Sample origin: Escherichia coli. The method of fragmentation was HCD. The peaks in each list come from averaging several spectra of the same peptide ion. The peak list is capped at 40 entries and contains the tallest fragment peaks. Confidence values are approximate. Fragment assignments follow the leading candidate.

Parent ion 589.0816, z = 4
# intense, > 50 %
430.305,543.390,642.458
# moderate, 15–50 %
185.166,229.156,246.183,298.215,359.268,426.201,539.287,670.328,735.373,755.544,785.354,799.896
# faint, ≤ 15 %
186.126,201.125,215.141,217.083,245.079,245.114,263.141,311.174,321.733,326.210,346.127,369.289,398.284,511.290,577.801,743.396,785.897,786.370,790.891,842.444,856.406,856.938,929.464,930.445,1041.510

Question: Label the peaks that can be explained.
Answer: y5 543.39, y6 642.46, y4 430.31, b5 539.29, b14^2 735.37, y2 246.18, b7 785.35, int(IAL) 298.22, b4 426.20, b6 670.33, b15^2 799.90, y3 359.27, y7 755.54, y2-NH3 229.16, b7 13C 786.37, a5 511.29, int(TD) 217.08, int(VT) 201.13, int(DE) 245.08, int(TDE) 346.13, b15-H2O^2 790.89, b10 1041.51, b3 311.17, int(GK) 186.13, y6^2 321.73, b11^2 577.80, int(GKLV) 398.28

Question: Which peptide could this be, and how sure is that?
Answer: Q[Gln->pyro-Glu]AKDIMDAGKLVTDELVIALVK, 0.99

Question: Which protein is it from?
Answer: Adenylate kinase (adk, P69441), residues 48 to 69.